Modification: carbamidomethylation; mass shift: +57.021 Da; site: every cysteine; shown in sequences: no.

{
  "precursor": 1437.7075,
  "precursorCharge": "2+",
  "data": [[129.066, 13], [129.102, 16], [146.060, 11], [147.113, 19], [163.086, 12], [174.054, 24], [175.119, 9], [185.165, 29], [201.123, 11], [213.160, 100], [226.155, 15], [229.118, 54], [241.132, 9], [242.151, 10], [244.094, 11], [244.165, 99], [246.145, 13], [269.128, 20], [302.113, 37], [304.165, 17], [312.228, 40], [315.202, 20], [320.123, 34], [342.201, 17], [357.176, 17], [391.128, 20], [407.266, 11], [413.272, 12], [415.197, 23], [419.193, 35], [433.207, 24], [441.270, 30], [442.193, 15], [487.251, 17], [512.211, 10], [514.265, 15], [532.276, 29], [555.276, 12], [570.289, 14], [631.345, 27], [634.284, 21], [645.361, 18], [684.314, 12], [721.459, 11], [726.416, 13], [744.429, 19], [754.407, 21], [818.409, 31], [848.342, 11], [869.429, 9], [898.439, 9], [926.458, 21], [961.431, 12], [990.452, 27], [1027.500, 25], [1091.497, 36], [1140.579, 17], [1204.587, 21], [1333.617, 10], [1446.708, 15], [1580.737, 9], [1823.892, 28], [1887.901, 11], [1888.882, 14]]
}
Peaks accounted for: y1 (147.113); y2 (244.165); y4 (487.251); y5 (634.284); y7 (818.409); y9 (990.452); y10 (1091.497); y11 (1204.587); y12 (1333.617); y13 (1446.708); y17 (1887.901); b2 (213.160); b3 (312.228); b4 (441.270); b5 (631.345); b6 (744.429); y1-H2O (129.102); y2-H2O (226.155); y5-CH4SO (570.289); y7-CH4SO (754.407); y9-CH4SO (926.458); y10-CH4SO (1027.500); y17-CH4SO (1823.892); b6-H2O (726.416); a2 (185.165); a4 (413.272); int VE-CO (201.123); int VE (229.118); int LQ (242.151); int QD (244.094); int EW(kyn)-H2O (302.113); int W(kyn)L (304.165); int EW(kyn) (320.123); int LVE (342.201); int LQD (357.176); int M(ox)QD (391.128); int EW(kyn)L-H2O (415.197); int VEW(kyn) (419.193); int EW(kyn)L (433.207); int PSQE (442.193); int LVEW(kyn) (532.276); int PSQEL (555.276)
First choice: VLVEW(kyn)LQDPSQELELTGDALM(ox)QDPK, high, 90%
Modified residues: oxidation to kynurenine on W5 and oxidation on M21
Mass error: -0.0 ppm
Share of listed intensity explained: 79%

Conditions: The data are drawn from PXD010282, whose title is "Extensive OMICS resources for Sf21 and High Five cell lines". Species listed for the study: Spodoptera frugiperda and Trichoplusia ni. Sample conditions: strain: Sf21; material: cells; extract: tryptic peptides, high pH reversed-phase prefractionated; method: MaxQuant Andromeda peak list, HCD FTMS. Digestion was done with trypsin. Fragments with a clear isotope pattern were recalculated as singly charged ions.